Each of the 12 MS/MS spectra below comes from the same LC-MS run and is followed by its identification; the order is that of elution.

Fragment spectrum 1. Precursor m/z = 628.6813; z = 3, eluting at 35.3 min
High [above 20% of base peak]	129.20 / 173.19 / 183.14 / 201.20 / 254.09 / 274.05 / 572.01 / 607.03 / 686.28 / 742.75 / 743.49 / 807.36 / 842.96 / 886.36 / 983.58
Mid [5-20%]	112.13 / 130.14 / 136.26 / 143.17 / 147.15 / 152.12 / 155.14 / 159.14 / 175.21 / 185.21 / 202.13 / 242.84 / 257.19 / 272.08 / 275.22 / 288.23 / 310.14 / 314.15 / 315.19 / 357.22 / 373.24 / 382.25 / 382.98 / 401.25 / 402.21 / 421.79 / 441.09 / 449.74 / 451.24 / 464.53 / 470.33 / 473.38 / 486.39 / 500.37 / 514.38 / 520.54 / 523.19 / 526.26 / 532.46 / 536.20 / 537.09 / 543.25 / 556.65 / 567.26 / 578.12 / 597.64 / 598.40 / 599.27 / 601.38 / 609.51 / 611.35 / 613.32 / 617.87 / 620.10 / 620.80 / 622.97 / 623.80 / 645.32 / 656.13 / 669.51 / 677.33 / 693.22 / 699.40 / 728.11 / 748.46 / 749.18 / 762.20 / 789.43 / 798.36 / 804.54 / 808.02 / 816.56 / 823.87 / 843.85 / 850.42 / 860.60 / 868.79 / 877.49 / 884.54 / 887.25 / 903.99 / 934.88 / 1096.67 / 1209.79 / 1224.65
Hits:
1. LSAELLDAANNRGNAVKK, probability 0.99
Precursor neutral mass: 1883.022 Da
Fragment matches: 686.28 is y(13)++, 886.36 is y(17)++ or y(8), 742.75 is y(14)++, 807.36 is y(15)++, 201.20 is b(2), 572.01 is y(11)++, 129.20 is y(1)-H2O, 173.19 is a(2), 983.58 is y(9)-NH3, 254.09 is b(3)-H2O, 183.14 is b(2)-H2O, 147.15 is y(1), 622.97 is precursor-H2O+++, 275.22 is y(2), 401.25 is b(4), 860.60 is b(17)-H2O++, 598.40 is y(6)-H2O, 373.24 is a(4), 514.38 is b(5), 884.54 is b(9), 257.19 is y(2)-H2O

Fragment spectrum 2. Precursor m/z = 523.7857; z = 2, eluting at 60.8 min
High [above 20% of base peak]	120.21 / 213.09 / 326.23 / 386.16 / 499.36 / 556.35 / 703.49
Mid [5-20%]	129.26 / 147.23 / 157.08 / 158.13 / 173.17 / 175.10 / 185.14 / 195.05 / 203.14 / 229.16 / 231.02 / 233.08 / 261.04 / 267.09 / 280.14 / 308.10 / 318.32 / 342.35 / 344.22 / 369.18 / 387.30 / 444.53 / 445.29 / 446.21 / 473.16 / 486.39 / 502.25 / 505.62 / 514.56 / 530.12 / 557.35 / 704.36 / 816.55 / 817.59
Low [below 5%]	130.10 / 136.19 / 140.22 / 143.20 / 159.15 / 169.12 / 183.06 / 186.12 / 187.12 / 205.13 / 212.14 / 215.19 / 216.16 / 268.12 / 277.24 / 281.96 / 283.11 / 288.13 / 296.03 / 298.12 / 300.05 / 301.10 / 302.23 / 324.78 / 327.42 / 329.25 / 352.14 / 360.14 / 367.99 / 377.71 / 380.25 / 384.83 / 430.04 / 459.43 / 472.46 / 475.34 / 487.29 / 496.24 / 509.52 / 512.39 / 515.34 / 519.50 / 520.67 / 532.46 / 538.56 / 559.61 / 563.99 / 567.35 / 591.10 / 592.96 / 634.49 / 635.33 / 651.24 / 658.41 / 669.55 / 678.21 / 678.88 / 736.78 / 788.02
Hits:
1. ETLFGLPNR, probability 0.99
Precursor neutral mass: 1045.557 Da
Fragment matches: 556.35 is y(5), 386.16 is y(3), 703.49 is y(6), 120.21 is imm(F), 213.09 is b(2)-H2O, 326.23 is b(3)-H2O, 499.36 is y(4), 231.02 is b(2), 816.55 is y(7), 557.35 is y(5) isotope, 369.18 is y(3)-NH3, 704.36 is y(6) isotope, 175.10 is y(1), 344.22 is b(3), 203.14 is a(2), 387.30 is y(3) isotope, 817.59 is y(7) isotope

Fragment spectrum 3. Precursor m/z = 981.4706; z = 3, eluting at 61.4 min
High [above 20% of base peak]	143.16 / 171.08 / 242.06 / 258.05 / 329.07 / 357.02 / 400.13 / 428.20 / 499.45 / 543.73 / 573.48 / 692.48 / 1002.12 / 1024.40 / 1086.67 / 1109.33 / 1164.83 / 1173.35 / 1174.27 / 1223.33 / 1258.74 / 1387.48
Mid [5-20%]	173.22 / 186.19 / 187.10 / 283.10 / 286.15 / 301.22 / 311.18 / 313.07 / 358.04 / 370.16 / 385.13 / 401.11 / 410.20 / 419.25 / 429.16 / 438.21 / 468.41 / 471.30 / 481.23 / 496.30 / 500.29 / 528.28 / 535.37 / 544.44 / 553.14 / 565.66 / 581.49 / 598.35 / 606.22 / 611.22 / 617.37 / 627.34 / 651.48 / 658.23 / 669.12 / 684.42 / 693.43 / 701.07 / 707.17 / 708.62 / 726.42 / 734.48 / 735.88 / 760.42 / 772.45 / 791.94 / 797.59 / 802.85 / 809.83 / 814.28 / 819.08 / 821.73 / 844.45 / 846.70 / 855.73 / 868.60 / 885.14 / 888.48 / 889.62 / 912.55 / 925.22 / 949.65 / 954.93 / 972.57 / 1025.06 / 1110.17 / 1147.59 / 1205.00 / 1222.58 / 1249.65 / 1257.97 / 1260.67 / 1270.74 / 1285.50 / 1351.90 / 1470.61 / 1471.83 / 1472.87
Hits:
1. AVADAAVQAVSC(cam)TIDSPAEPTGEEPGKGKS, probability 0.99
Precursor neutral mass: 2941.390 Da
Fragment matches: 171.08 is b(2), 1173.35 is y(23)++, 1109.33 is y(22)++, 143.16 is a(2), 573.48 is y(6), 357.02 is b(4), 499.45 is b(6), 428.20 is b(5), 692.48 is y(14)++, 1086.67 is y(11), 242.06 is b(3), 726.42 is b(8), 1222.58 is y(24)++, 358.04 is b(4) isotope, 1472.87 is b(15), 481.23 is b(6)-H2O, 500.29 is b(6) isotope, 410.20 is b(5)-H2O, 429.16 is b(5) isotope, 598.35 is b(7), 419.25 is y(4), 1470.61 is y(15), 735.88 is y(15)++, 684.42 is y(7)-H2O, 888.48 is y(9), 797.59 is b(9)

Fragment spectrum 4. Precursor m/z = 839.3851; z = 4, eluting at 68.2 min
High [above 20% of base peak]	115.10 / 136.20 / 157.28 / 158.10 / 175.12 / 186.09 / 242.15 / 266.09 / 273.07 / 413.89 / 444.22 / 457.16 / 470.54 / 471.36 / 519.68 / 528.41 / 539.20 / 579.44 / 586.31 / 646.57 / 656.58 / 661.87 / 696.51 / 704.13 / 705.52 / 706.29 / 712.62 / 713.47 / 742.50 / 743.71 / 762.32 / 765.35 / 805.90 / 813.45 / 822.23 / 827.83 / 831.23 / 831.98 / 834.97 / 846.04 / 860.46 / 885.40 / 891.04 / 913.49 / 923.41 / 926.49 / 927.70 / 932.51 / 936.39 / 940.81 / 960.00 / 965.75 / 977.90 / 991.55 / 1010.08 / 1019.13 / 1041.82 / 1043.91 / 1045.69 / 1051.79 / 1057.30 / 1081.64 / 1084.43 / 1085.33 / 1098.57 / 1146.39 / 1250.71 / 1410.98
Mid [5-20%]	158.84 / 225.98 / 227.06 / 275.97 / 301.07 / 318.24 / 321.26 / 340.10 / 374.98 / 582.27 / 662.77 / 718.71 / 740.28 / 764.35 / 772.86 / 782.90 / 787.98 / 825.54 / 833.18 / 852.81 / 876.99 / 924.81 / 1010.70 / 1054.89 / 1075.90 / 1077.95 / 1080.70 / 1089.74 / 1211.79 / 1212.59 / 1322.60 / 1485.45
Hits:
1. NADC(cam)PQYTDHC(cam)FTGDYPTGLTDLAIAGPKR, probability 0.99
Precursor neutral mass: 3353.511 Da
Fragment matches: 965.75 is y(26)+++, 528.41 is y(5), 457.16 is y(4), 158.10 is a(2), 834.97 is precursor-H2O++++, 1057.30 is y(28)+++, 705.52 is y(14)++, 186.09 is b(2), 1019.13 is y(27)+++, 805.90 is b(13)++, 1041.82 is y(10), 712.62 is y(7) or y(20)-H2O+++, 923.41 is y(18)++ or y(9)-NH3, 136.20 is imm(Y), 175.12 is y(1), 831.23 is b(7)-H2O, 273.07 is a(3), 301.07 is b(3), 1211.79 is y(12), 321.26 is y(6)++, 764.35 is y(21)+++, 825.54 is y(8)

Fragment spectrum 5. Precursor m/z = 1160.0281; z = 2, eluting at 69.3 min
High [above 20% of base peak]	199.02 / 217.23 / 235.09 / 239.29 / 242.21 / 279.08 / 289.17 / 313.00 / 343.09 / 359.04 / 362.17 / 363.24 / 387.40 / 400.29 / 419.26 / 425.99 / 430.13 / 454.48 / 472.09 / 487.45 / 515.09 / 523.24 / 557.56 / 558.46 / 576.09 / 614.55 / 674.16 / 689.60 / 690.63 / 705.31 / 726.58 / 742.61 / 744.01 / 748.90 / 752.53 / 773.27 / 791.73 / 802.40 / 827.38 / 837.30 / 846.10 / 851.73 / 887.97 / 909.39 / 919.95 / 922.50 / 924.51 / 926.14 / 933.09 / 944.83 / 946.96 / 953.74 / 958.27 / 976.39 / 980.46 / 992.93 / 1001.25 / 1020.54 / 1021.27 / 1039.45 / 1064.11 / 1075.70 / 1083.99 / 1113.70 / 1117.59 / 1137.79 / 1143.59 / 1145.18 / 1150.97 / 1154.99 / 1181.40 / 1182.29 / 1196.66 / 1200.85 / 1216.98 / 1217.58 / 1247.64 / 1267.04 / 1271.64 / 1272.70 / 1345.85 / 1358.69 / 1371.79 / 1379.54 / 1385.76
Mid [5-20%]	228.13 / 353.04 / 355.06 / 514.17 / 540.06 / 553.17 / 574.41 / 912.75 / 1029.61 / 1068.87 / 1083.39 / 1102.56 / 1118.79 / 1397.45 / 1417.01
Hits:
1. SFIQQNGWSASC(cam)YTDSAGALR, probability 0.90
Precursor neutral mass: 2318.042 Da
Fragment matches: 922.50 is y(17)++, 1200.85 is y(11), 235.09 is b(2), 953.74 is y(9), 689.60 is y(7), 557.56 is y(10)++, 773.27 is y(14)++, 1150.97 is precursor-H2O++, 487.45 is y(5), 1271.64 is y(12), 1358.69 is y(13), 1272.70 is y(12) isotope, 1113.70 is y(10), 217.23 is b(2)-H2O, 574.41 is y(6)

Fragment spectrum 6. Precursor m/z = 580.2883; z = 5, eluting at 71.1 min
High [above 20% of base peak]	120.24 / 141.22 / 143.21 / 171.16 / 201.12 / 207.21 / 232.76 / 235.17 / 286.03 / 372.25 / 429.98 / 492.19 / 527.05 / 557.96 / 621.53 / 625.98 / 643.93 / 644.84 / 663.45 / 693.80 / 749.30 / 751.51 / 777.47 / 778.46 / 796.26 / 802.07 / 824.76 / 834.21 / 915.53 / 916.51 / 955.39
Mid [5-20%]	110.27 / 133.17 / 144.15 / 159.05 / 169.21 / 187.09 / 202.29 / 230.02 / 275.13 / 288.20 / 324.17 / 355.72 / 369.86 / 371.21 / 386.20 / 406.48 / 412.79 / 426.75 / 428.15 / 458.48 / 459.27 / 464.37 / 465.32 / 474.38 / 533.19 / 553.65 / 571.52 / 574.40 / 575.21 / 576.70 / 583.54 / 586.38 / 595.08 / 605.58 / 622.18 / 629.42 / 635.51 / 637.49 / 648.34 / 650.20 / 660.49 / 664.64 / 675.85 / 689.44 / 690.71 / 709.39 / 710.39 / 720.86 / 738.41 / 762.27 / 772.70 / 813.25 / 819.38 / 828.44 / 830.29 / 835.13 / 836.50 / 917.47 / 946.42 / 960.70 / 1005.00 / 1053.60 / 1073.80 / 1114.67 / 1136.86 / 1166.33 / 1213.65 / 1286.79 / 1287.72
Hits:
1. GLDIPAVSHVFNFDVPHHPEDYVHR, probability 0.99
Precursor neutral mass: 2896.405 Da
Fragment matches: 143.21 is a(2), 625.98 is b(12)++, 915.53 is y(7), 834.21 is y(21)+++, 527.05 is y(8)++, 286.03 is b(3), 955.39 is y(15)++, 916.51 is y(7) isotope, 824.76 is y(13)++, 171.16 is b(2), 643.93 is y(10)++, 120.24 is imm(F), 110.27 is imm(H), 1286.79 is y(10), 1287.72 is y(10) isotope, 458.48 is y(7)++, 574.40 is y(4), 689.44 is y(5), 1166.33 is y(19)++, 648.34 is b(7)-H2O

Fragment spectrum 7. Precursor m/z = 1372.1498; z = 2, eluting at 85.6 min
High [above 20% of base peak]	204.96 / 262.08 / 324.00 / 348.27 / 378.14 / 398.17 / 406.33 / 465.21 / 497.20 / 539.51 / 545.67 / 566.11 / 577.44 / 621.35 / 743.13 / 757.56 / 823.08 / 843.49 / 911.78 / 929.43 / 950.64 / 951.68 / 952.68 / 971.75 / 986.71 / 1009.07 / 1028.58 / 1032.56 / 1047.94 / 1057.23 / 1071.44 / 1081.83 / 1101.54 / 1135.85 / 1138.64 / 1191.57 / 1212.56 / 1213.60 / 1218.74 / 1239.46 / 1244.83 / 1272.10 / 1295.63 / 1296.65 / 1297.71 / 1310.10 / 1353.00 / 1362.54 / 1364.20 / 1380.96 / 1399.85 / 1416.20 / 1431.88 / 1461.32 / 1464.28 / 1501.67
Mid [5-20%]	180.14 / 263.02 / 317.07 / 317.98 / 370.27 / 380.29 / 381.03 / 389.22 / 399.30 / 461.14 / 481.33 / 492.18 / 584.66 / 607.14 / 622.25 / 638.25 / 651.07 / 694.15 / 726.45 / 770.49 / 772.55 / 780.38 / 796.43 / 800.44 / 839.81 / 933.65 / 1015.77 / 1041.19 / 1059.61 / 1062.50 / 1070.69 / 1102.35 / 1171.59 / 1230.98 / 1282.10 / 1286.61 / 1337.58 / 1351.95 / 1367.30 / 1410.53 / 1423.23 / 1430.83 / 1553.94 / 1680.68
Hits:
1. FLHVSTDEVYGSLPPDAFFTEESR, probability 0.90
Precursor neutral mass: 2742.285 Da
Fragment matches: 1295.63 is y(11), 398.17 is b(3), 1028.58 is b(9), 929.43 is b(8), 621.35 is y(5), 1101.54 is y(9), 986.71 is y(8), 1191.57 is b(10), 262.08 is y(2), 497.20 is b(4), 1430.83 is b(13)-H2O, 399.30 is b(3) isotope, 1102.35 is y(9) isotope, 380.29 is b(3)-H2O, 772.55 is a(7), 370.27 is a(3), 800.44 is b(7)

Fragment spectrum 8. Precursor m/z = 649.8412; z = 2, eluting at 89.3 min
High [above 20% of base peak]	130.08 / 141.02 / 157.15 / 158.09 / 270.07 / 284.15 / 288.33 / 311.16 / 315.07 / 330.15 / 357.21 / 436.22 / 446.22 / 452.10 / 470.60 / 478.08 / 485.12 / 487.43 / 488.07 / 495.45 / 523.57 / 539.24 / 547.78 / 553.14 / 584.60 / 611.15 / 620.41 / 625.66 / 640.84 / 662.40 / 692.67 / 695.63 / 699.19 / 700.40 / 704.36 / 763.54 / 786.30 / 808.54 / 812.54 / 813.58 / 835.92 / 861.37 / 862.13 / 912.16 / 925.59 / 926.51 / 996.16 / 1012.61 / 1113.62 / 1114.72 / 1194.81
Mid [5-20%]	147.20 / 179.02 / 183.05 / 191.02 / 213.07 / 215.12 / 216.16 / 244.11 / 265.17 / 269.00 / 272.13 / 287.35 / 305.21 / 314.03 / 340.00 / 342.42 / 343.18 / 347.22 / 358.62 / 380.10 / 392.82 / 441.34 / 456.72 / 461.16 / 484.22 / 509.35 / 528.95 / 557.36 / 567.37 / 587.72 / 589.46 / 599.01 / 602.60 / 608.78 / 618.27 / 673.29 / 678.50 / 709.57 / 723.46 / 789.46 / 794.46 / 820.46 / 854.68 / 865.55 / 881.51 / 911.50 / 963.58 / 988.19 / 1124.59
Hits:
1. NATSLLDYVFR, probability 0.99
Precursor neutral mass: 1297.668 Da
Fragment matches: 812.54 is y(6), 158.09 is a(2), 1012.61 is y(8), 1113.62 is y(9), 640.84 is precursor-H2O++, 813.58 is y(6) isotope, 925.59 is y(7), 270.07 is b(3)-NH3, 1114.72 is y(9) isotope, 157.15 is y(1)-H2O, 357.21 is b(4)-NH3, 557.36 is y(9)++, 1124.59 is b(10), 567.37 is y(4)-NH3, 794.46 is y(6)-H2O, 305.21 is y(2)-NH3

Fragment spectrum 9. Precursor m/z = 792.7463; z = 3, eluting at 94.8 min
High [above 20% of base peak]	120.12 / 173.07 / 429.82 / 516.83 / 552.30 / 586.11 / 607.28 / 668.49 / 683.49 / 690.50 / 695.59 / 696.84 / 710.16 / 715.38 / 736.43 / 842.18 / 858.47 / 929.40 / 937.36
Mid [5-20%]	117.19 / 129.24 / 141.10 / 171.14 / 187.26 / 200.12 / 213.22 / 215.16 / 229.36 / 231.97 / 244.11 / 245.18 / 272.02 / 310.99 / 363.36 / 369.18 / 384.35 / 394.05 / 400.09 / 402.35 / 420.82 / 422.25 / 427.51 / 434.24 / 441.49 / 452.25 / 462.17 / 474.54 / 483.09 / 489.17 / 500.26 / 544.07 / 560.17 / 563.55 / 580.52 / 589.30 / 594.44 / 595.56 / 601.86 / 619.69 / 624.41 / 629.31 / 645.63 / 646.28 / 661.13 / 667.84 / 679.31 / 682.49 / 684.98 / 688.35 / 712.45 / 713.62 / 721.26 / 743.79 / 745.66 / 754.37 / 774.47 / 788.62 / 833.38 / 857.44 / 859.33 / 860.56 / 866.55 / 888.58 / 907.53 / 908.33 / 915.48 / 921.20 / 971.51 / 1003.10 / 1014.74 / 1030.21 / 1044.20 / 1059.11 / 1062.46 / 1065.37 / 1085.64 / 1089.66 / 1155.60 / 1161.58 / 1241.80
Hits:
1. TAASVVALTAFAALC(cam)APAQAQDTK, probability 0.90
Precursor neutral mass: 2375.217 Da
Fragment matches: 858.47 is y(8), 552.30 is b(12)++, 690.50 is y(6), 929.40 is y(9), 173.07 is b(2), 120.12 is imm(F), 1089.66 is y(10), 244.11 is b(3), 363.36 is y(3), 859.33 is y(8) isotope

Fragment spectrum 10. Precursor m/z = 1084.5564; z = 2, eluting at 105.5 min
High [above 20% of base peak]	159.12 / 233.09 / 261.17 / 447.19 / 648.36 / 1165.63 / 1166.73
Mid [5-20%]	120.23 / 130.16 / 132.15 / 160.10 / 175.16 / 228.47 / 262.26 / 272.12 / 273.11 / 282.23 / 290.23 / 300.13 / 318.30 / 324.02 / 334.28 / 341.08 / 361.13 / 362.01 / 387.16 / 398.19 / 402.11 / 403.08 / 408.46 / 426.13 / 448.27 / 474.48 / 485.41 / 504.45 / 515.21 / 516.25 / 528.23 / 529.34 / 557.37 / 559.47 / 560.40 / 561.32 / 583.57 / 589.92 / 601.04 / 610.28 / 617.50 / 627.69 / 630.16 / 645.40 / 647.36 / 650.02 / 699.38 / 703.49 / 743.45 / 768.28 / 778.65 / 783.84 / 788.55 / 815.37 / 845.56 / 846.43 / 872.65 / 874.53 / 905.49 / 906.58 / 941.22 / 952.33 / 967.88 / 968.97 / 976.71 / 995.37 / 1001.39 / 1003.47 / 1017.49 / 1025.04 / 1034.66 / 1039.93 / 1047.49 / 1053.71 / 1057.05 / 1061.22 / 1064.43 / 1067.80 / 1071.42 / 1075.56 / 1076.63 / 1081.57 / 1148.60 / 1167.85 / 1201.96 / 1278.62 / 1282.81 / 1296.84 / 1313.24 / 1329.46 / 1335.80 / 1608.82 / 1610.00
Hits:
1. LFWLGTDGLPYGSLSSLADR, probability 0.99
Precursor neutral mass: 2167.098 Da
Fragment matches: 1165.63 is y(11), 1166.73 is y(11) isotope, 159.12 is imm(W), 447.19 is b(3), 233.09 is a(2), 261.17 is b(2), 648.36 is y(6), 905.49 is y(9), 448.27 is b(3) isotope, 272.12 is y(2)-H2O, 361.13 is y(3), 561.32 is y(5), 560.40 is b(4), 175.16 is y(1), 1335.80 is y(13), 906.58 is y(9) isotope, 1148.60 is y(11)-NH3, 617.50 is b(5), 583.57 is y(11)++, 743.45 is y(7)-H2O, 120.23 is imm(F), 1610.00 is y(16) isotope, 815.37 is b(7)-H2O, 1075.56 is precursor-H2O++, 1003.47 is b(9), 1608.82 is y(16), 1278.62 is y(12), 290.23 is y(2)

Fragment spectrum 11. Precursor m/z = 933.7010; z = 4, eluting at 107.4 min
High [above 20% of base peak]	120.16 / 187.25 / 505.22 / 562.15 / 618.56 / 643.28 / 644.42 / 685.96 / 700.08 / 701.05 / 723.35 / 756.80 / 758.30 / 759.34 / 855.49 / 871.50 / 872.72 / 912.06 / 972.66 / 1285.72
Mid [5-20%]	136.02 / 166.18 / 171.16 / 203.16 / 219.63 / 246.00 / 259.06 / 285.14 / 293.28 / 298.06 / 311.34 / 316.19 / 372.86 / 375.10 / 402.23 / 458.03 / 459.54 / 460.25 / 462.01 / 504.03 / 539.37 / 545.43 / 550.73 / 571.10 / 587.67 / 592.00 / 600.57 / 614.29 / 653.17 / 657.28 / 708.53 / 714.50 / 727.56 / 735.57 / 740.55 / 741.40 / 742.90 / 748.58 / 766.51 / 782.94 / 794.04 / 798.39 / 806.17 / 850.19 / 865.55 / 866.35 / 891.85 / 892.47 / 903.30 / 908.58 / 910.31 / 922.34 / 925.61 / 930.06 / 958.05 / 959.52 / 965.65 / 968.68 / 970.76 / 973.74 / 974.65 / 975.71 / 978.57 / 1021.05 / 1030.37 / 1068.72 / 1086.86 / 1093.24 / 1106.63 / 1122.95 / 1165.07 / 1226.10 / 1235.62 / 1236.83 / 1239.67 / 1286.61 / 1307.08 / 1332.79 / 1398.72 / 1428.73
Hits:
1. LGEADEIAHAVEYLASDEAGFVNGSTLTINGGQHFV, probability 0.90
Precursor neutral mass: 3730.775 Da
Fragment matches: 618.56 is b(12)++, 700.08 is b(13)++, 644.42 is y(6), 758.30 is y(7), 756.80 is b(14)++, 972.66 is y(9), 120.16 is imm(F), 871.50 is y(8), 759.34 is y(7) isotope, 1398.72 is b(13) or y(27)++, 1106.63 is b(11), 974.65 is y(19)++, 973.74 is y(9) isotope, 741.40 is y(7)-NH3, 171.16 is b(2), 910.31 is y(18)++, 136.02 is imm(Y), 1235.62 is b(12), 402.23 is y(3)

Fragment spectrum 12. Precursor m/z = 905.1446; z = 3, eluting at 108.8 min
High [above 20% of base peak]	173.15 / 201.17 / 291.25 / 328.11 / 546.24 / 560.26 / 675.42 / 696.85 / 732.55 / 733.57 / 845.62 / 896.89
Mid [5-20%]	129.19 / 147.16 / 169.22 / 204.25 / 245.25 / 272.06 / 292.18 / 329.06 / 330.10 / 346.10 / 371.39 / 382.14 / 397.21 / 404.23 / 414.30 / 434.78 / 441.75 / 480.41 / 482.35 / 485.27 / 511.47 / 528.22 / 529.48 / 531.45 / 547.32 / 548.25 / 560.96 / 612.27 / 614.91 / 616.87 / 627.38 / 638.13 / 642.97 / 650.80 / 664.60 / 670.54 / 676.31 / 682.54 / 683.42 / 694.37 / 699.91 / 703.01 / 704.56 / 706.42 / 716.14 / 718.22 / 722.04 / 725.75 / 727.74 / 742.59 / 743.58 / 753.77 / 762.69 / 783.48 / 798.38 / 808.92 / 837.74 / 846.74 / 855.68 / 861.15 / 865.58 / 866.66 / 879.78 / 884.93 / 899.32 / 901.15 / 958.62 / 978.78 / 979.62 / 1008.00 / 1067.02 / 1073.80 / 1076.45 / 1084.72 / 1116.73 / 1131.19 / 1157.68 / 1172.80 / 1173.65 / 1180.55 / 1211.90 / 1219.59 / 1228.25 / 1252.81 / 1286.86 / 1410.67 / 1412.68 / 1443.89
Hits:
1. SIEDTPVSAEQLGTIVDLIGDGVISGK, probability 0.99
Precursor neutral mass: 2712.412 Da
Fragment matches: 732.55 is y(8), 546.24 is b(5), 291.25 is y(3), 173.15 is a(2), 733.57 is y(8) isotope, 845.62 is y(9), 201.17 is b(2), 675.42 is y(7), 560.26 is y(6), 762.69 is b(15)-H2O++, 1172.80 is y(12), 404.23 is y(4), 1073.80 is y(11), 147.16 is y(1), 1173.65 is y(12) isotope, 204.25 is y(2), 547.32 is b(5) isotope, 676.31 is y(7) isotope, 528.22 is b(5)-H2O, 846.74 is y(9) isotope, 958.62 is y(10), 485.27 is y(5)-H2O, 742.59 is b(7), 129.19 is y(1)-H2O, 1084.72 is y(22)++, 1157.68 is b(11), 664.60 is b(13)++, 1443.89 is y(15)

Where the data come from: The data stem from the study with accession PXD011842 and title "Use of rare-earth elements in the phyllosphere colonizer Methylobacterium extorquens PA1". This one is from Methylorubrum extorquens PA1. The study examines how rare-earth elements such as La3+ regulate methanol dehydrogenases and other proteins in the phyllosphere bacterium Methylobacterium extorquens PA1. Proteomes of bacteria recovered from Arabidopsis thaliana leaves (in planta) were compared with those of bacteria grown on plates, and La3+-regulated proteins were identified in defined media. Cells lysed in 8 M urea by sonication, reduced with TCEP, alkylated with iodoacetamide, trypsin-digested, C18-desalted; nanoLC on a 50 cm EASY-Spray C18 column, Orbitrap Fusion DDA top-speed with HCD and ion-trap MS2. Sample details: strain: PA1; material: bacterial cells. Peptides were produced with trypsin as the protease. The peptide ions were fragmented by HCD; the mass spectrometer was Orbitrap Fusion. Fragment m/z values are accurate only to about 0.5.